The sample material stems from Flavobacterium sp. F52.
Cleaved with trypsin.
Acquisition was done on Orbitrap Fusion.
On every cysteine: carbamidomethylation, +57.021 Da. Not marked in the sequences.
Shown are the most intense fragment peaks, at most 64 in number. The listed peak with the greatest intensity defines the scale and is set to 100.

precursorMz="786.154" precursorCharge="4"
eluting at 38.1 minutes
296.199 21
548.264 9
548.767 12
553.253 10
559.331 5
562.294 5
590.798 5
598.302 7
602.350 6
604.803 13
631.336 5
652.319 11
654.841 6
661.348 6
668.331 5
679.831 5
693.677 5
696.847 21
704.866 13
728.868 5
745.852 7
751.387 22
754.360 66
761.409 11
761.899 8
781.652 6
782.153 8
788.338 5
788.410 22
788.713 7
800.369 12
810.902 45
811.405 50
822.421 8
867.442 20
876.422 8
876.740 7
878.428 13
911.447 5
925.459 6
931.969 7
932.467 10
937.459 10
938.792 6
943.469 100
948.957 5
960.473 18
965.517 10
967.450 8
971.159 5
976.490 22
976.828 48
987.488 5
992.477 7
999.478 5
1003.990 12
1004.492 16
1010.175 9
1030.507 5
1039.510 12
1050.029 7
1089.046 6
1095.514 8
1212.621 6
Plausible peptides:
* LTVPGNHFVVASGELIN(+0.98)GQEVFSADHFKK | very likely
PTMs: deamidation on N17 | Molecular formula: C143H217N37O43 | Matched intensity: 67% | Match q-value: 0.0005 | Observed mass: 3140.587 Da | Order not shown by the fragments: P4-V9, Q19-D25, H26-K29
Annotation:
- y4, 559.331
- y11^2, 668.331
- y12^2 +G, 696.847
- y13^2 +N(+0.98), 754.360
- y14^2 +I, 810.902
- y15^2 +L, 867.442
- y16^2 +E, 931.969
- y17^2 +G, 960.473
- y18^2 +S, 1003.990
- y19^2 +A, 1039.510
- y20^2 +V, 1089.046
- y26^3, 943.469
- y27^3 +V, 976.490
- y28^3 +T, 1010.175
- b9, 965.517
- b14^2, 704.866
- b15^2 +L, 761.409
- y13-NH3^2, 745.852
- y19-H2O^2, 1030.507
- b3-H2O, 296.199
- b13-H2O^2, 631.336
- parent-H2O^4, 781.652
- int PGNHF, 553.253
- int PGNHFV, 652.319
- y14^2+i, 811.405
- y16^2+i, 932.467
- y27^3+i, 976.828
- y18^2+i, 1004.492